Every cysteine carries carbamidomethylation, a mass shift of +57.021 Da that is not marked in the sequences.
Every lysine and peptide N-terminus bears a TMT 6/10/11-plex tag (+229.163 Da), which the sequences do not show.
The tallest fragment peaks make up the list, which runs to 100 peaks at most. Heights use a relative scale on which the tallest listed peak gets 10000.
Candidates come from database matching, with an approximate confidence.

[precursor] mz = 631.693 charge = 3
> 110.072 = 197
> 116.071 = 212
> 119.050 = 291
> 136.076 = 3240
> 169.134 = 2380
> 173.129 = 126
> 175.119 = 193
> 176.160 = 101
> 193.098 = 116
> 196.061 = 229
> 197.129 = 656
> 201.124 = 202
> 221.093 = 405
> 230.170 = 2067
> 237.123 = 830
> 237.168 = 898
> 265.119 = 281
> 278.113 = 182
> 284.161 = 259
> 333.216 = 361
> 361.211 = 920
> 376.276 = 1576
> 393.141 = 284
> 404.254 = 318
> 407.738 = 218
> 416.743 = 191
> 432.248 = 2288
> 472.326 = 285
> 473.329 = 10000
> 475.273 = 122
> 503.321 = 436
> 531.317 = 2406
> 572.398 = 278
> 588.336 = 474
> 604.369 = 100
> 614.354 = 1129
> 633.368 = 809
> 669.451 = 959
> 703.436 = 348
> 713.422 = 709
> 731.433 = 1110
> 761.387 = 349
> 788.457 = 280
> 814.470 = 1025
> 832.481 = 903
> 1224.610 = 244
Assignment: MAVTVTYGGDPVPK
P(correct): 99%
Monoisotopic mass: 1892.0483 Da
Share of listed intensity explained: 89%
Annotation: y1 376.28, y2 473.33, y2^2 237.17, y3 572.40, y4 669.45, b1 361.21, b2 432.25, b3 531.32, b5 731.43, b6 832.48, b10 1224.61, b4-H2O 614.35, b5-H2O 713.42, b6-H2O 814.47, a1 333.22, a2 404.25, a3 503.32, a5 703.44, internal PV-CO 169.13, internal VT-CO 173.13, internal YG-CO 193.10, internal PV 197.13, internal VT 201.12, internal YG 221.09, internal TY-CO 237.12, internal TY 265.12, internal YGG 278.11, internal YGGD 393.14, immonium Y 136.08, cleaved tag 230.17

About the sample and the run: The origin of the sample is Mus musculus. Conditions of this sample: material: skeletal muscle. The digest was prepared with trypsin. The mass spectrometer used for acquisition was Q Exactive HF.